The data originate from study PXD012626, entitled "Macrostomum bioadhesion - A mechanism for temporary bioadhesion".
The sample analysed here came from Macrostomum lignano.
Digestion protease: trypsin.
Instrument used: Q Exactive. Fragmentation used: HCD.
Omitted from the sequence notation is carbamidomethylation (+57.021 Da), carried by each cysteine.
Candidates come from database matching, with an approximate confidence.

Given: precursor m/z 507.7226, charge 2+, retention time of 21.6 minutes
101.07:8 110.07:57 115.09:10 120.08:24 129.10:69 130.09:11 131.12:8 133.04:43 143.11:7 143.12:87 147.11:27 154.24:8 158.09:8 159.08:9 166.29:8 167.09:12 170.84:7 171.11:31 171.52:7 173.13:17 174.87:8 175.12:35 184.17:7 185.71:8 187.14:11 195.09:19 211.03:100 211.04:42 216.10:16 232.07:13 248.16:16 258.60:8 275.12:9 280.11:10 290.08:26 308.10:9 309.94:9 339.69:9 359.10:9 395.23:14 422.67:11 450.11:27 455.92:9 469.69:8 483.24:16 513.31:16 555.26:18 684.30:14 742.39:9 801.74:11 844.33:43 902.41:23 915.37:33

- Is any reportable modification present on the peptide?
  Nope.

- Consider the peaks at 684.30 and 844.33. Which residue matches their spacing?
  Between the peaks lies a gap of 160.03, matching cysteine (C) with carbamidomethylation, for which the residue mass is 160.03.

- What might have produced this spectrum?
  VACECFTK, probability 99%

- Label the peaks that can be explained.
  immonium F (120.08), y1-H2O (129.10), y1-NH3 (130.09), immonium C(cam) (133.04), a2 (143.12), y1 (147.11), b2 (171.11), y2 (248.16), y3 (395.23), y6++ (422.67), CEC internal (450.11), y4 (555.26), y5 (684.30), y6 (844.33), y7 (915.37)